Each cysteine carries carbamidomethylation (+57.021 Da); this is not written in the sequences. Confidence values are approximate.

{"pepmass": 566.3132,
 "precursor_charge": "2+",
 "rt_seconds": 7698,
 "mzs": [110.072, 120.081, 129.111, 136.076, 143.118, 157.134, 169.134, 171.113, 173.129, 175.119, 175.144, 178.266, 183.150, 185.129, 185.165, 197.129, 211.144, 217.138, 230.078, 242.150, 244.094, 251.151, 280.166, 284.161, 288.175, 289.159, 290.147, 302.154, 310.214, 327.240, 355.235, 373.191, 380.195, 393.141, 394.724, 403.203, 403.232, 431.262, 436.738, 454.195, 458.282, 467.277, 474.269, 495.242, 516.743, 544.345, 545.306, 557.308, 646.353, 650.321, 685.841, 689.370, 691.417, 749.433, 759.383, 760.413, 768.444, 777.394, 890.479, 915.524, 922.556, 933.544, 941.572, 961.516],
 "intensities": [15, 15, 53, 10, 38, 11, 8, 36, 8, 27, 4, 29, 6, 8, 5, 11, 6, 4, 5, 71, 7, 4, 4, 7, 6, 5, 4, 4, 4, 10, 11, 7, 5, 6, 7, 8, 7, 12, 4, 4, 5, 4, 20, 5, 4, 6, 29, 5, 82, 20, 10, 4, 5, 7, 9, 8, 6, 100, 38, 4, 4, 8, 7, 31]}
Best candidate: GLALMTAALDR [confident]
PTMs: none
Molecular formula: C48H86N14O15S
Theoretical neutral mass: 1130.6118 Da
Error: +0.1 ppm
Share of listed intensity explained: 60%
Bonds covered: 9 of 10
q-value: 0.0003
Observed mass: 1130.612 Da
Order not shown by the fragments: G1-L2
Fragment annotation:
| m/z | ion |
|---|---|
| 143.118 | a2 |
| 157.134 | internal LA-CO |
| 171.113 | b2 |
| 175.119 | y1 |
| 185.129 | internal LA |
| 242.150 | b3 |
| 290.147 | y2 |
| 327.240 | a4 |
| 355.235 | b4 |
| 380.195 | y7-H2O++ |
| 403.232 | y3 |
| 436.738 | y8-H2O++ |
| 474.269 | y4 |
| 545.306 | y5 |
| 557.308 | prec-H2O++ |
| 646.353 | y6 |
| 759.383 | y7-H2O |
| 777.394 | y7 |
| 890.479 | y8 |
| 961.516 | y9 |

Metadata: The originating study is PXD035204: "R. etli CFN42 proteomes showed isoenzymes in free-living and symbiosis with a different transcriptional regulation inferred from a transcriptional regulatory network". The origin of the sample is Rhizobium etli CFN 42. The sample: strain: CFN42; material: free-living cells; setting: free-living culture; time: 6 h growth; medium: minimal medium with ammonium chloride and succinate. Protease: trypsin. Instrument used: LTQ. Fragmentation used: HCD.